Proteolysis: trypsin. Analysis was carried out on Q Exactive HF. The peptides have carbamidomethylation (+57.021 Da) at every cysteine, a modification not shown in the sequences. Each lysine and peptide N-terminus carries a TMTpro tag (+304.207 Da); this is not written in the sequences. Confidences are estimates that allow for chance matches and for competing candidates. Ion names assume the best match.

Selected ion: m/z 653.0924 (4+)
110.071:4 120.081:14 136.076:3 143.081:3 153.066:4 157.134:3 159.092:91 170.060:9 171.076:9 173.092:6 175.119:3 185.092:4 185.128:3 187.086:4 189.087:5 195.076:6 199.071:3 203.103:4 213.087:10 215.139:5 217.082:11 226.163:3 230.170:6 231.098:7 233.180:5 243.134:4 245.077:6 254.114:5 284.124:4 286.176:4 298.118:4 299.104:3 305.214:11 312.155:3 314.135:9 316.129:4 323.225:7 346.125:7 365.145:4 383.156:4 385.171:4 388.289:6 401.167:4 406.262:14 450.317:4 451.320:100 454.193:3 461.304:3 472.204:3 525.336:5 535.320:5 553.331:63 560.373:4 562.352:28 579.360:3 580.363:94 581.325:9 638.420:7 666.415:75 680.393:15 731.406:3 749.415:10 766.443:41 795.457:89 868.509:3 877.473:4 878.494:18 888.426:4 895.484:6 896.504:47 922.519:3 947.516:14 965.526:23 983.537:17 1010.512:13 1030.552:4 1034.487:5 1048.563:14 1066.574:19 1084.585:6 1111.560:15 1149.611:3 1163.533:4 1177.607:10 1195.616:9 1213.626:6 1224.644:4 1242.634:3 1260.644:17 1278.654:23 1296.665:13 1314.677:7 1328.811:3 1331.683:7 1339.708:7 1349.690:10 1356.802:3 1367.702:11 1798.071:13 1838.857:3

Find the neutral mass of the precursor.
2608.340 Da, found by subtracting 1.00728 from the m/z and multiplying the difference by 4.

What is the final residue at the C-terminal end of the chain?
Lysine, written K.

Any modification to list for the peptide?
Yes, the peptide has deamidation on N13.

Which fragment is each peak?
y1 451.320
y1^2+ 226.163
y2 580.363
y3 766.443
y4 895.484
y5 1010.512
y6 1111.560
y7 1224.644
b1 406.262
b2 553.331
b3 666.415
b4 795.457
b5 896.504
b6 983.537
b7 1084.585
b8 1213.626
b9 1314.677
y2-H2O 562.352
y3-NH3 749.415
y4-H2O 877.473
y8-NH3 1278.654
b2-H2O 535.320
b5-H2O 878.494
b6-H2O 965.526
b7-H2O 1066.574
b8-H2O 1195.616
b9-H2O 1296.665
b10-H2O 1367.702
a2 525.336
a3 638.420
a5 868.509
int AL-CO 157.134
int TS-H2O 171.076
int TA 173.092
int AL 185.128
int TS 189.087
int TN(deam)-H2O 199.071
int ET-CO 203.103
int ET-H2O 213.087
int LT 215.139
int TN(deam) 217.082
int ET 231.098
int LE 243.134
int N(deam)E 245.077
int TAL 286.176
int EW-H2O 298.118
int EW 316.129
int TN(deam)E 346.125
immonium F 120.081
immonium W 159.092
whole tag 305.214

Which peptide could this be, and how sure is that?
TFLETSTETALTN(deam)EWEK
Confidence: 99%

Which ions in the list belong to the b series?
b1, b2, b3, b4, b5, b6, b7, b8 and b9.

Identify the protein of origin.
Erythrocyte membrane protein band 4.1-like 3 (Epb41l3, A6KF70), residues 757 to 773 (not unique: other genes encoding it, 2).